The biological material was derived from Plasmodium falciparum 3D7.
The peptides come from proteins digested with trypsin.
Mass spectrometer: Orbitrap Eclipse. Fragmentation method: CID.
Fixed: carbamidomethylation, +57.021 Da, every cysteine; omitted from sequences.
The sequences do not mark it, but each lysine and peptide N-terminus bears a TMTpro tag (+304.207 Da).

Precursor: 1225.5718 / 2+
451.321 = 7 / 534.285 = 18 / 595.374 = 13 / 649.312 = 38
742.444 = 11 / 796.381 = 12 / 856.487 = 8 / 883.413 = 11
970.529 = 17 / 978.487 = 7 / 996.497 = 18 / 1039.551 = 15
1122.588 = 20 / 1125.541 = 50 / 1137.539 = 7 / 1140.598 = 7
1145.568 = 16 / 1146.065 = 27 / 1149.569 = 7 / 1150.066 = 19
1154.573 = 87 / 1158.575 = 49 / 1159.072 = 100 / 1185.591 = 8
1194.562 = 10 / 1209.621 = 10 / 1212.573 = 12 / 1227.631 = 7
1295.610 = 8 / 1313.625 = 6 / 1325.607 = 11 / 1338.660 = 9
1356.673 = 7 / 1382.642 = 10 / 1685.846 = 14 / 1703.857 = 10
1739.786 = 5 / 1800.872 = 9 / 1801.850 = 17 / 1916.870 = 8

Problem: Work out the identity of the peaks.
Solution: 451.321 = y1, 534.285 = b2, 595.374 = y3, 649.312 = b3, 742.444 = y4, 796.381 = b4, 856.487 = y5, 883.413 = b5, 970.529 = y6, 978.487 = b6-H2O, 996.497 = b6, 1039.551 = y7-H3PO4, 1125.541 = b7, 1140.598 = y8-H3PO4, 1194.562 = b8-H2O, 1212.573 = b8, 1227.631 = y9-H3PO4, 1295.610 = b9-H2O, 1313.625 = b9, 1325.607 = y9, 1356.673 = y10-H3PO4, 1382.642 = b10-H3PO4, 1703.857 = y13-H3PO4, 1801.850 = y13, 1916.870 = y14

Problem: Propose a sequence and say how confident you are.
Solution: NDDFSLESTS(ph)NNFGSK
How sure: 0.99
Other candidates: none close